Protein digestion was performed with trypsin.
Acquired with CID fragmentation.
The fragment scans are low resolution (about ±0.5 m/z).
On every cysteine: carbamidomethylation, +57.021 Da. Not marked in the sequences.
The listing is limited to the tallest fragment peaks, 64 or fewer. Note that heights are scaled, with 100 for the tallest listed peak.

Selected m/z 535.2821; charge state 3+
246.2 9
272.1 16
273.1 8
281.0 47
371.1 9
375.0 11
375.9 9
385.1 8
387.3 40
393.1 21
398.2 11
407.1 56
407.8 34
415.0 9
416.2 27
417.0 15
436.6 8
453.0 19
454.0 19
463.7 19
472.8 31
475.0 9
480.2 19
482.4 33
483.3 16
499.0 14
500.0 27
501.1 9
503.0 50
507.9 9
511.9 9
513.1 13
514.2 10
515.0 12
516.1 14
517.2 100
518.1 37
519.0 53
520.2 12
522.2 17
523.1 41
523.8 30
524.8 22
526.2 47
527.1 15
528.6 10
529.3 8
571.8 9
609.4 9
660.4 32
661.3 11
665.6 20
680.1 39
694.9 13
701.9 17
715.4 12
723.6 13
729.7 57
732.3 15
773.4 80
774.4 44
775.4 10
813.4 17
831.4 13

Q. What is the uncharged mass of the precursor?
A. It comes to 1602.824 Da, via (m/z − 1.00728) × 3.

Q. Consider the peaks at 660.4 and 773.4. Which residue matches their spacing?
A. The residue mass of leucine or isoleucine (L/I) is 113.1, which matches the gap of 113.0.

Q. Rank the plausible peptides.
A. NSTNIDSVIDWLVK
Probability correct: 0.99
Lower-ranked matches: none

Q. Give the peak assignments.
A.
246.2	y2
387.3	y6++
416.2	b8++
472.8	b9++
480.2	y8++
660.4	y5
661.3	y5 isotope
680.1	b12++
701.9	y12++
729.7	b13++
732.3	b7
773.4	y6
774.4	y6 isotope
831.4	b8

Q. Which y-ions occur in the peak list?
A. y2, y5, y6, y8 and y12.

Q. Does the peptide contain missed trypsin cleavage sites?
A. The peptide contains none.